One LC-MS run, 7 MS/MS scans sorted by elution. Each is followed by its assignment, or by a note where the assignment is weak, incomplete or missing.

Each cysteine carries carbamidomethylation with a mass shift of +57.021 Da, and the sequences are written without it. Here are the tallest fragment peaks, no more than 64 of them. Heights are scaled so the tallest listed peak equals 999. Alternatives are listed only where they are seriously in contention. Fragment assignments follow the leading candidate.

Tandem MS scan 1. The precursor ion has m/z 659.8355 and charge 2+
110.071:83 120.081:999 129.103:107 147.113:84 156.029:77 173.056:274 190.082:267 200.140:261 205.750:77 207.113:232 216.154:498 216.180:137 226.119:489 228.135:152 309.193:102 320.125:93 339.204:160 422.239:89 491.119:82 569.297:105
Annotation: no assignments
Putative peptide: unidentified

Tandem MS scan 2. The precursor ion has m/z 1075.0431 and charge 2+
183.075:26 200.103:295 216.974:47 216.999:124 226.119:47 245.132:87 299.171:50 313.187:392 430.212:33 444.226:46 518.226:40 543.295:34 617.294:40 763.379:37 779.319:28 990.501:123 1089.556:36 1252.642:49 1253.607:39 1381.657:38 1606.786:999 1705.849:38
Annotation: 763.379 -> y6, 990.501 -> y9, 1252.642 -> y11, 1606.786 -> y14, 1705.849 -> y15, 200.103 -> b2, 313.187 -> b3, 444.226 -> b4, 543.295 -> b5, 183.075 -> b2-17, 226.119 -> int PQ, 245.132 -> int IM, 518.226 -> int PQEY, 617.294 -> int PQEYV
Putative peptide: AQIMVPQEYVGAVMELSQR (99%)
Elemental formula: C93H153N25O29S2
Calculated mass: 2148.0707 Da
Protein match: Elongation factor 4 (lepA, Q8DTF3)
Residues: 415-433

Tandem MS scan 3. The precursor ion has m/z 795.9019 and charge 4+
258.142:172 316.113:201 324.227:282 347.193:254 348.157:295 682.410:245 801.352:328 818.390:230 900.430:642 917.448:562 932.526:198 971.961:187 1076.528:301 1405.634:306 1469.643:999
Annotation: 347.193 -> y3, 1469.643 -> y13, 348.157 -> b3, 818.390 -> b7, 917.448 -> b8, 258.142 -> y2-18, 801.352 -> b7-17, 900.430 -> b8-17, 324.227 -> int IPI, 682.410 -> int PILTEK
Putative peptide: SLM[+15.9949]INWGVIPILTEKPASTDDM[+15.9949]FEIAEK (60%)

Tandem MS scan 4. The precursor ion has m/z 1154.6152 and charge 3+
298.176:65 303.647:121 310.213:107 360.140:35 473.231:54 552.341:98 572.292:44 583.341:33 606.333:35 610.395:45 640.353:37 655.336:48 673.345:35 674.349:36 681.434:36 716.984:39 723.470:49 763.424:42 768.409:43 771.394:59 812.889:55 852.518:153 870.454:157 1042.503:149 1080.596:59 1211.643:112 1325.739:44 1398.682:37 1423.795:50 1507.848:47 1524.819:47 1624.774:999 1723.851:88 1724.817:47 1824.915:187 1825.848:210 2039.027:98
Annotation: 583.341 -> y5, 640.353 -> y6, 771.394 -> y7, 870.454 -> y8, 1042.503 -> y10, 1398.682 -> y13, 1624.774 -> y15, 812.889 -> y15^2, 1723.851 -> y16, 1824.915 -> y17, 2039.027 -> y19, 610.395 -> b6, 723.470 -> b7, 852.518 -> b8, 1080.596 -> b10, 1211.643 -> b11, 606.333 -> b11^2, 1423.795 -> b13, 1507.848 -> b14-17, 298.176 -> int TVP, 310.213 -> int PVI, 360.140 -> int PMM, 552.341 -> int PVILE, 572.292 -> int PMMLV, 673.345 -> int PMMLVT
Putative peptide: TAKPVILEPMMLVTITVPEENLGDVMGHVTAR (90%)
Elemental formula: C152H257N39O46S3
Calculated mass: 3460.8132 Da
Protein match: Elongation factor G (fusA, Q8DVV4)
Residues: 594-625

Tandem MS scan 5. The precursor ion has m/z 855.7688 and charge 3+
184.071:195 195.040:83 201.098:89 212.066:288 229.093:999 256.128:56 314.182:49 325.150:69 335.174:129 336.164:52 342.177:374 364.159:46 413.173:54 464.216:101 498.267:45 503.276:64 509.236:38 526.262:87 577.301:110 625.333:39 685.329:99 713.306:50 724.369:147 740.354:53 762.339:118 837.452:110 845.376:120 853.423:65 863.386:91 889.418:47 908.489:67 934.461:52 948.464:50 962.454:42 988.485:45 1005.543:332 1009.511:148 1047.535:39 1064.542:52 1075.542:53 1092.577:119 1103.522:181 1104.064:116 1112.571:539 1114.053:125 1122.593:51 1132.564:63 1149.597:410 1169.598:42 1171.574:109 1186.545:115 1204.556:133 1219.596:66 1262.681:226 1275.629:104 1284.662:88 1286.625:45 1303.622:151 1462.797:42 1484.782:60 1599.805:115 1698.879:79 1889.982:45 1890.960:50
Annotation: no assignments
Putative peptide: not identified

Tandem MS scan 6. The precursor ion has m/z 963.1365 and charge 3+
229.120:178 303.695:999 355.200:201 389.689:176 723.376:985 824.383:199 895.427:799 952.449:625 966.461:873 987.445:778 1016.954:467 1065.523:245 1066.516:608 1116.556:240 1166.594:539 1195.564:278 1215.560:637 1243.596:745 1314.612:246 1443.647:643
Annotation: no assignments
Putative peptide: none found

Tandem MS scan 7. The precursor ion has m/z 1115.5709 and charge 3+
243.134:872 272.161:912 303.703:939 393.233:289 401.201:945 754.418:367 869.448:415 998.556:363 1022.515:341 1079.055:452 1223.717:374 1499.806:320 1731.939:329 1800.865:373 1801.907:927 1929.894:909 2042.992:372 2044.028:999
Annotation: no assignments
Putative peptide: not identified

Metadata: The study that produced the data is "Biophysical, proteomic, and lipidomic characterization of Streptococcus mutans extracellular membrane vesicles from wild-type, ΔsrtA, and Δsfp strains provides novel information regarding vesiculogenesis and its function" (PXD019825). The material is from Streptococcus mutans serotype C. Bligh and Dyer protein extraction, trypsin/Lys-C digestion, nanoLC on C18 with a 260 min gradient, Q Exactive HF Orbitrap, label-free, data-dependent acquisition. Sample details: material: cytoplasmic membrane; medium: Terleckyj defined medium; genotype: sfp deletion. Proteins were subjected to digestion with trypsin. What were the spectra measured on? Q Exactive HF.